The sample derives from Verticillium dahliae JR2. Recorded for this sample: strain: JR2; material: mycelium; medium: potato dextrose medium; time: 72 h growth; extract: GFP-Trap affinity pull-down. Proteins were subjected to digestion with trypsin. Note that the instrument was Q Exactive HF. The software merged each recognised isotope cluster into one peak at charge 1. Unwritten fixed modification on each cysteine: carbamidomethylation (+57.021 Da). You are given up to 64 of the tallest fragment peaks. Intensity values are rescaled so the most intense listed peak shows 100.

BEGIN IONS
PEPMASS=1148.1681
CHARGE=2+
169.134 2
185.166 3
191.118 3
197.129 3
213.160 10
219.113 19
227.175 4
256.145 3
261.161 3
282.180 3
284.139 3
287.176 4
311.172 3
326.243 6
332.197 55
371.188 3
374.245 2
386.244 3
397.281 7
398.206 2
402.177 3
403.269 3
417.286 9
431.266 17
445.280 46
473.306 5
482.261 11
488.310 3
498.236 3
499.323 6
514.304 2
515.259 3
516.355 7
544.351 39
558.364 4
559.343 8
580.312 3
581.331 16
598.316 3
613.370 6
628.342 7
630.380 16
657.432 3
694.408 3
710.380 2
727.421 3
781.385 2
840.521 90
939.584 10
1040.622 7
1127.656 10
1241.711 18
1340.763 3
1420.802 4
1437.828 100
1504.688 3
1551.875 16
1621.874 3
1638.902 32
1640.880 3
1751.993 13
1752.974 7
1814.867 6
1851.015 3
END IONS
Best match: AFILVISNPVNSTVPIAAEVLK
Estimated confidence: 0.99
Also possible: nothing close
Modifications: none; Formula: C107H179N25O30; Calculated mass: 2294.3250 Da; Precursor error: -1.4 ppm; Cleavages seen: 16 of 21; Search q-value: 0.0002; Neutral mass: 2294.322 Da
Ion assignments:
PV-CO internal 169.134
LV-CO internal 185.166
a2 191.118
PV internal 197.129
LV internal 213.160
b2 219.113
IL internal 227.175
FI internal 261.161
PIA internal 282.180
NPV internal 311.172
ILV internal 326.243
b3 332.197
FIL internal 374.245
SNPV internal 398.206
a4 417.286
b4 445.280
PIAAE internal 482.261
y4 488.310
a5 516.355
b5 544.351
y5 559.343
PIAAEV internal 581.331
PVNSTV internal 598.316
y6 630.380
b6 657.432
y8 840.521
y9 939.584
y10 1040.622
y11 1127.656
y12 1241.711
y13 1340.763
y14-NH3 1420.802
y14 1437.828
y15 1551.875
y16-NH3 1621.874
y16 1638.902
y17 1751.993